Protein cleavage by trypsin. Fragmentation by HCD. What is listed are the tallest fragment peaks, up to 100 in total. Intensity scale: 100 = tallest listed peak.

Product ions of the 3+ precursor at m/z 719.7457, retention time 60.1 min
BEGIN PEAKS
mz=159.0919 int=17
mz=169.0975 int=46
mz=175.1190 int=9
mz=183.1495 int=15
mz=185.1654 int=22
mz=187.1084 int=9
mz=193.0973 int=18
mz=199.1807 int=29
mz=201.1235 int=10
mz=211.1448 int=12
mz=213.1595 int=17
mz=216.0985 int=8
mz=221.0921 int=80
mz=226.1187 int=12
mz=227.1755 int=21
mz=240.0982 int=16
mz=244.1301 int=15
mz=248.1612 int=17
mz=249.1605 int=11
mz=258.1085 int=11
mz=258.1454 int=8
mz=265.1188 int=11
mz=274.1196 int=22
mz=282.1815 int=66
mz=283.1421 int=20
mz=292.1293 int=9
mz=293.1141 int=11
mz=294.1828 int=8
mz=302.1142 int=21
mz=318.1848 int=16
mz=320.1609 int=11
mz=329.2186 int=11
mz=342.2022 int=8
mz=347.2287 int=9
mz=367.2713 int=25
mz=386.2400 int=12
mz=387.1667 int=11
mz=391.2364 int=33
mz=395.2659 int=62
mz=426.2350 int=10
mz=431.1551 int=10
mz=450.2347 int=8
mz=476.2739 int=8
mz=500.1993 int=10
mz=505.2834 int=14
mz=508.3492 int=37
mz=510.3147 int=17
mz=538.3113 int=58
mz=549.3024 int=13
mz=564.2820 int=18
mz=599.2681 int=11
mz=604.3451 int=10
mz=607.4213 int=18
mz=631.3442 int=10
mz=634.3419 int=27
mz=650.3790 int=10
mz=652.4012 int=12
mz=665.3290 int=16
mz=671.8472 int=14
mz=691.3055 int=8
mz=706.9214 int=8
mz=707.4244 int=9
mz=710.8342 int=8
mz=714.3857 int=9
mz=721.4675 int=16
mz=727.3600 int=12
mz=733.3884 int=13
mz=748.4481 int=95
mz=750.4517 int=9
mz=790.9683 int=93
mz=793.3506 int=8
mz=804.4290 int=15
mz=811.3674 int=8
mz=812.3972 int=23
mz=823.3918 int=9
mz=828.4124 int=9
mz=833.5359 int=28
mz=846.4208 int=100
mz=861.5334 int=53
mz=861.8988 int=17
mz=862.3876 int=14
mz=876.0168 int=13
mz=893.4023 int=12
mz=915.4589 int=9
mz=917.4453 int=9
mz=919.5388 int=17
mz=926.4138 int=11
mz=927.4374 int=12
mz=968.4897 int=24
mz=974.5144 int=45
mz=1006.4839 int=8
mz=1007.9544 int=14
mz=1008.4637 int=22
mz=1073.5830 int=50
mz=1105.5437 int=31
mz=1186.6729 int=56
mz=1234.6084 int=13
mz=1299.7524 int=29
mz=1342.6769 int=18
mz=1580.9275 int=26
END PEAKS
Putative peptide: YGVSGIPALIIVKPDGTEVTK
Estimated confidence: 99%
Formula: C99H165N23O30
Calculated monoisotopic mass: 2156.2093 Da
Precursor error: +2.8 ppm
Neutral mass: 2156.215 Da
Stretches of unproven order: Y1-G2, G5-A8, P14-D15, G16-T17, T20-K21
Identified fragments: y8 846.4208, b2 221.0921, internal IPA 282.1815, internal IPAL 395.2659, y11 1186.6729, y10 1073.5830, y9 974.5144, internal PALII 508.3492, y12 1299.7524, y6 634.3419, internal PALIIV 607.4213, a2 193.0973, y18²⁺ 919.5388, y2 248.1612, internal GVS 244.1301, y17²⁺ 876.0168, internal GVS-H2O 226.1187, y3-H2O 329.2186, internal PDGTEV 599.2681, b3 320.1609, internal PDGTE 500.1993, y12²⁺ 650.3790, y8-H2O 828.4124, y3 347.2287, y13²⁺ 13C 707.4244, y13²⁺ 706.9214, y4 476.2739, internal SGI 258.1454
Looks chimeric with: RPQGVPLIYETNSWEHGVFTGSC[Carbamidomethyl]LK (4+), giving b5 538.3113, y5 564.2820, y6 665.3290, b7 748.4481, y7 812.3972, b8 861.5334, y9 968.4897, y10 1105.5437